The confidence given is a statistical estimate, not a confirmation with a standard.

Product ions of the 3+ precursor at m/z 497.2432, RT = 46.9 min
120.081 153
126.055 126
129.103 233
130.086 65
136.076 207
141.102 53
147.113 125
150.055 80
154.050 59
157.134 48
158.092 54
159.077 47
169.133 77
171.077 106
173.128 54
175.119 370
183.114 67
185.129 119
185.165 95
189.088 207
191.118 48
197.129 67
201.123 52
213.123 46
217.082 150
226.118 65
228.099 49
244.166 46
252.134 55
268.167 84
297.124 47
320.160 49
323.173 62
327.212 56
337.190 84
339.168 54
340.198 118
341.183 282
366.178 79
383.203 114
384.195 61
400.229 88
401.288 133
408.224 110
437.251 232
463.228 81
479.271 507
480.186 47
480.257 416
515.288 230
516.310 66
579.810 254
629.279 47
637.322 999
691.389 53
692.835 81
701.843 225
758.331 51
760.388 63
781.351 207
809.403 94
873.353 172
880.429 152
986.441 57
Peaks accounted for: 175.12: y1; 401.29: y3; 516.31: y4; 760.39: y6; 515.29: y8²⁺; 579.81: y9²⁺; 637.32: y10²⁺; 701.84: y11²⁺; 217.08: b2; 158.09: y1-NH3; 692.84: y11-H2O²⁺; 189.09: a2
Candidate: SEDELREDDLIR - 0.99
Mods: none; Molecular formula: C60H100N18O26; Calculated monoisotopic mass: 1488.7056 Da; Precursor mass error: +1.4 ppm; Intensity explained: 34%; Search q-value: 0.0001; Precursor neutral mass: 1488.708 Da; Order taken from the database: L5-R6, E7-D8

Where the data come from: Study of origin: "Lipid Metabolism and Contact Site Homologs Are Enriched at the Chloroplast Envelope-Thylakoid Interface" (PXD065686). The sample material stems from Lathyrus oleraceus. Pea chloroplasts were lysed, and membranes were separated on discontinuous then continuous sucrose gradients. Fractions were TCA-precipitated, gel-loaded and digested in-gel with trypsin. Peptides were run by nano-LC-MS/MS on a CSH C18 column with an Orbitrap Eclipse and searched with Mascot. Sample conditions: material: chloroplast membrane fraction; extract: sucrose gradient membrane fraction, in-gel tryptic digest. The proteins underwent trypsin digestion. Note that the instrument was Orbitrap Eclipse.